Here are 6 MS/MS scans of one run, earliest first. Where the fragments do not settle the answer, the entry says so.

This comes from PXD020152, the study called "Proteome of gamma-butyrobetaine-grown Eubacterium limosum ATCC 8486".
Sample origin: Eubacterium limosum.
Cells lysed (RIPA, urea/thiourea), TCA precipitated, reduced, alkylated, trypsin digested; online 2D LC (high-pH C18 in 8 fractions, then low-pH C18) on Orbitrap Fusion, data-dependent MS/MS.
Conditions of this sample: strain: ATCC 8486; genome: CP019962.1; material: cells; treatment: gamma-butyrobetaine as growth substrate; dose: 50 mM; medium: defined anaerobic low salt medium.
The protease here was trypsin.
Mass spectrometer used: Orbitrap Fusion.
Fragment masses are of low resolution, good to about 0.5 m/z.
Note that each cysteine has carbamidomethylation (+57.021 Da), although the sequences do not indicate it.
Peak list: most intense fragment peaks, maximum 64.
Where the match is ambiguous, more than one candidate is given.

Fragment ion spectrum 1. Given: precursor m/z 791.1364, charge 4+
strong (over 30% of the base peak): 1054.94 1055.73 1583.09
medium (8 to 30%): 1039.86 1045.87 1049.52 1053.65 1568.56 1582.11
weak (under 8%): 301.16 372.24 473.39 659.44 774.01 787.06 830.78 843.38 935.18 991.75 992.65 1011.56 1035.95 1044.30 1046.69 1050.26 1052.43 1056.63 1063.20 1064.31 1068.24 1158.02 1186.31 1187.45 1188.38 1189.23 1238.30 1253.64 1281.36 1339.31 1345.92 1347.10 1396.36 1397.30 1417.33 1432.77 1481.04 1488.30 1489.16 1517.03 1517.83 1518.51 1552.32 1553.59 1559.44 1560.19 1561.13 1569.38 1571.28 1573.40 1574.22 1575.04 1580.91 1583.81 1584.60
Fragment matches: none made
ID: unknown
Measured neutral mass: 3160.516 Da

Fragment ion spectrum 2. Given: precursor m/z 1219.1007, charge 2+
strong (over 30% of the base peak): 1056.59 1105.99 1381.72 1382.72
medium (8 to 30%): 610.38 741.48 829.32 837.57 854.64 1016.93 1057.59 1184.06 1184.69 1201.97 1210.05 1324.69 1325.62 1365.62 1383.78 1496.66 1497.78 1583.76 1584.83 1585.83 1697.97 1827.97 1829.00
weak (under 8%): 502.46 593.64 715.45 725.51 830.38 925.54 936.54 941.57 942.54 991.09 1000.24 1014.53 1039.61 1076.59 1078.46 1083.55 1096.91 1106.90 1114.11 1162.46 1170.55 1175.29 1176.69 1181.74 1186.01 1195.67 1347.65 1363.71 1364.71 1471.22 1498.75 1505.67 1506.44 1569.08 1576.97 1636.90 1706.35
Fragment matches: none made
ID: unidentified
Measured neutral mass: 2436.187 Da

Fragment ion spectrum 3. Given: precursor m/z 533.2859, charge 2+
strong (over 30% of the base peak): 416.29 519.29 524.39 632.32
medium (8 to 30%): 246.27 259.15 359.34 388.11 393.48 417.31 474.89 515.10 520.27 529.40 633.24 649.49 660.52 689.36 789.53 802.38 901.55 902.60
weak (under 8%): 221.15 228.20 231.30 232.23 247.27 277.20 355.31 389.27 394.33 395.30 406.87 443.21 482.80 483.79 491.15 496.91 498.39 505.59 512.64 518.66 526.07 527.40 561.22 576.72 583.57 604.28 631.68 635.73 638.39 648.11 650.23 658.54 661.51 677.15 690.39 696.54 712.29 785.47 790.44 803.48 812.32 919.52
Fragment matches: y2 (246.27), y3 (359.34), y4 (416.29), y5 (529.40), y6 (660.52), y7 (789.53), y7(2+) (395.30), b2 (277.20), y2-H2O (228.20), b2-H2O (259.15), b3-H2O (388.11), b4-H2O (519.29), b5-H2O (632.32), b6-H2O (689.36), b7-H2O (802.38), b8-H2O (901.55), p-H2O(2+) (524.39), b3-H2O isotope (389.27), y4 isotope (417.31), b4-H2O isotope (520.27), b5-H2O isotope (633.24), b6-H2O isotope (690.39), y7 isotope (790.44), b7-H2O isotope (803.48), b8-H2O isotope (902.60)
ID: EFEMLGLVK [99%]
Chemical formula: C49H80N10O14S; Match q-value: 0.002; Measured neutral mass: 1064.557 Da

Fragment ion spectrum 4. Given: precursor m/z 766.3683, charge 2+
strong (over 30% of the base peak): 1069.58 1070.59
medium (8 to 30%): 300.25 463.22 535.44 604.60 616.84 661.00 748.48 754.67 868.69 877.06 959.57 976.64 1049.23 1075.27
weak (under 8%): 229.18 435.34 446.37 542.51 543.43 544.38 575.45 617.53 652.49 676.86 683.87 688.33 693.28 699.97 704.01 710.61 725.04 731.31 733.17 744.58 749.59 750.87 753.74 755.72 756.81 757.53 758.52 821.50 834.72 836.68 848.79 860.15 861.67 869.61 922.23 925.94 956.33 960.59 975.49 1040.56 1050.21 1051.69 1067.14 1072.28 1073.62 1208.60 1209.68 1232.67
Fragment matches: none made
ID: no peptide assigned
Measured neutral mass: 1530.722 Da

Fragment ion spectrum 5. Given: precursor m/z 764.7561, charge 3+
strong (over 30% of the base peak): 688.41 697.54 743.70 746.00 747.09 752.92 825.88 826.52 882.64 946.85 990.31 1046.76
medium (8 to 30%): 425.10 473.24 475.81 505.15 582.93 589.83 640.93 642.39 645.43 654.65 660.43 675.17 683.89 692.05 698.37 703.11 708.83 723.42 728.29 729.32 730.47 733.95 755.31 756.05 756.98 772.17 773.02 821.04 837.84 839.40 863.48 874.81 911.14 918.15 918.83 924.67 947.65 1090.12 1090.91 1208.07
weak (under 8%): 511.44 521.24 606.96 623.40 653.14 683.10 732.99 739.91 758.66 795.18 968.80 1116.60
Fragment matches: y4 (473.24), y6 (645.43), y12(2+) (640.93), y13(2+) (697.54), y14(2+) (732.99), y16(2+) (825.88), y17(2+) (882.64), y18(2+) (918.15), y19(2+) (946.85), y20(2+) (990.31), y21(2+) (1046.76), y22(2+) (1090.12), b7 (642.39), b6-H2O (511.44)
ID: ISLSGAIEGAINVTAHLGDVNIK [99%]
Chemical formula: C100H170N28O33; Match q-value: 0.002; Measured neutral mass: 2291.246 Da

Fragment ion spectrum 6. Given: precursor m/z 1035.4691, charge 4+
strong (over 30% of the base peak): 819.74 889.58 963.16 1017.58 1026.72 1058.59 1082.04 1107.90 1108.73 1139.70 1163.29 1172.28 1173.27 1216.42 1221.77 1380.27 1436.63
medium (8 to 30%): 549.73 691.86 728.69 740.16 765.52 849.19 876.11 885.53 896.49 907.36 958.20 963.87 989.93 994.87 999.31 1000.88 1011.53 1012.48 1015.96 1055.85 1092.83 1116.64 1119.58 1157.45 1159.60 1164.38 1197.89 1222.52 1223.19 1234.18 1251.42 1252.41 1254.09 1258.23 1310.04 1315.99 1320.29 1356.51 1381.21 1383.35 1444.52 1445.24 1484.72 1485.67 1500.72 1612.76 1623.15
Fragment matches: none made
ID: no peptide assigned
Measured neutral mass: 4137.847 Da